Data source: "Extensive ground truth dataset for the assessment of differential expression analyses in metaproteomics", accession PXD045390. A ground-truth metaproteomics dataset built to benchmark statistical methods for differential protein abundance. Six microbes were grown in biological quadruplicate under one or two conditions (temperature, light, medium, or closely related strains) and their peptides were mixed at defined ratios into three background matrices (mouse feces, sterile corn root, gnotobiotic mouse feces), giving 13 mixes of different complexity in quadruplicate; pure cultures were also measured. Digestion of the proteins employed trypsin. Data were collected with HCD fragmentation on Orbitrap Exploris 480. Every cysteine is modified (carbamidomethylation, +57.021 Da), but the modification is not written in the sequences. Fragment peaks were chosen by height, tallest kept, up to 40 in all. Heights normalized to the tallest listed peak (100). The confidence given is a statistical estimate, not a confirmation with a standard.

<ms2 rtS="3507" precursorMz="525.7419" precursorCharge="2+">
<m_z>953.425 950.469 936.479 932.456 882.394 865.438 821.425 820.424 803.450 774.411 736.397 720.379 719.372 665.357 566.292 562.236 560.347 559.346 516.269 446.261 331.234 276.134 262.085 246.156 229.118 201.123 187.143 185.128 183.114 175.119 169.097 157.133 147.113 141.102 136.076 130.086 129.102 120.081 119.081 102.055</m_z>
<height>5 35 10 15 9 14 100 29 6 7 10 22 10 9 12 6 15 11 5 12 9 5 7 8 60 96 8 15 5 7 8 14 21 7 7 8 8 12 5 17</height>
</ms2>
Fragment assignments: 102.055 (Imm-E); 175.119 (y1)
Candidate: DEM[Oxidation]ILEER
Est. probability: 60%
Competing matches: something else (40%)
Measured neutral mass: 1049.469 Da
Another precursor seems to contribute: VETCIDAIK, 2+, precursor 524.77. Ions: 147.113 (y1); 229.118 (b2); 331.234 (y3); 446.261 (y4); 559.346 (y5); 719.372 (y6); 820.424 (y7)